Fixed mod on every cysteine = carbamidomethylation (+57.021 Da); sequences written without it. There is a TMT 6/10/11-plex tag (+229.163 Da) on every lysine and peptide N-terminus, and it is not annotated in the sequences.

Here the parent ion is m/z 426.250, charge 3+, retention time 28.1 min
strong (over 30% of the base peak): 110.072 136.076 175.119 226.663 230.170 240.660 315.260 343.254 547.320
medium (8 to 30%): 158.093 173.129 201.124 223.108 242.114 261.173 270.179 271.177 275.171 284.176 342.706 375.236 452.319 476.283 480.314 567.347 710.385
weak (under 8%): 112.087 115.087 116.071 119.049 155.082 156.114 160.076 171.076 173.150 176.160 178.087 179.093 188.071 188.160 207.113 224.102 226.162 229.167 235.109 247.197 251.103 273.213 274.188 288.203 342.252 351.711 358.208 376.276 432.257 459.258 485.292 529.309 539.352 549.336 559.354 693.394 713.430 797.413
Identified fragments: 175.119 [y1 +R], 288.203 [y2 +I], 375.236 [y3 +S], 476.283 [y4 +T], 547.320 [y5 +A], 710.385 [y6 +Y], 797.413 [y7 +S], 343.254 [b1 +L], 480.314 [b2 +H], 240.660 [b2(2+)], 567.347 [b3 +S], 284.176 [b3(2+)], 158.093 [y1-17], 271.177 [y2-17], 358.208 [y3-17], 459.258 [y4-17], 529.309 [y5-18], 549.336 [b3-18], 275.171 [b3-18(2+)], 315.260 [a1], 452.319 [a2], 539.352 [a3], 173.129 [internal SI-28], 201.124 [internal SI], 207.113 [internal YA-28], 223.108 [internal SY-28], 235.109 [internal YA], 251.103 [internal SY], 110.072 [immonium H], 112.087 [immonium R-17], 136.076 [immonium Y], 230.170 [intact tag]
Call: LHSYATSIR
How sure: 0.90
PTMs: only the fixed ones | Calculated mass: 1275.7138 Da | Share of listed intensity explained: 77% | Bonds covered: 8 of 8 | Protein's organism: Mus musculus | Observed mass: 1275.728 Da | Residues the ladder does not order: none

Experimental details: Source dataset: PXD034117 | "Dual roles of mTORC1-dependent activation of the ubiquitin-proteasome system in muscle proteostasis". The biological source of the sample is Mus musculus. Recorded for this sample: material: skeletal muscle. Protease used: trypsin. MS instrument: Q Exactive HF.